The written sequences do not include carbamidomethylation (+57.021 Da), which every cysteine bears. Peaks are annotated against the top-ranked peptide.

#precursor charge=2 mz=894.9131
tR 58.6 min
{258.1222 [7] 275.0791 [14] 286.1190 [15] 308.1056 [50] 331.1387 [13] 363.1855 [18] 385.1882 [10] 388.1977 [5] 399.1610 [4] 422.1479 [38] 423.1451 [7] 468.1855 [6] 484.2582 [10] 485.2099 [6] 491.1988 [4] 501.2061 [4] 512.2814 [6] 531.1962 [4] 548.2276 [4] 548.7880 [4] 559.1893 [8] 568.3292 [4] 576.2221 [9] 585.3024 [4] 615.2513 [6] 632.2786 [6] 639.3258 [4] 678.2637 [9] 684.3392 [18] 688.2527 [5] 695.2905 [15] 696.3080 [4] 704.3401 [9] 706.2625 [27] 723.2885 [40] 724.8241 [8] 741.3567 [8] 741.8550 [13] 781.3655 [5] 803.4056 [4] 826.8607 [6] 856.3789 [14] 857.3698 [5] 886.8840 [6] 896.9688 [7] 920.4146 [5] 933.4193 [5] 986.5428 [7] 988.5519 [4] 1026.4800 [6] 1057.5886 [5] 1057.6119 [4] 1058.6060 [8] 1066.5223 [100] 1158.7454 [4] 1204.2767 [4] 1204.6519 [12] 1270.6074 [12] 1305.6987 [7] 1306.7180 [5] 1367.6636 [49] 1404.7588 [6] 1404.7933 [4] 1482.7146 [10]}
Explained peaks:
CN internal: 275.08
b2: 308.11
y3: 363.19
b3: 422.15
PGFPI internal: 512.28
a5: 548.23
b5-NH3: 559.19
b5: 576.22
y5: 639.33
y12^2: 684.34
a6: 695.29
PIGCYI internal: 704.34
b6-NH3: 706.26
b6: 723.29
y13^2: 741.36
y13^2 13C: 741.86
y7: 856.38
b8: 933.42
y9: 1066.52
y11: 1270.61
y12: 1367.66
Ranking: {"FCNPGFPIGCYITDK": "high, 90%"}
Modifications: only the fixed ones; Bonds covered: 8 of 14; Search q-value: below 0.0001; Protein: Transmembrane 9 superfamily member 2 (TM9SF2, Q99805); Taxon: Homo sapiens; Residues whose order the peaks leave open: F1-C2, P7-I8, G9-C10, Y11-I12, T13-K15

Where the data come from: The sample was sourced from Homo sapiens. Sample details: strain: FreeStyle 293-F; material: cells; treatment: vehicle (DMSO); time: 10 min. The proteins had been digested by trypsin.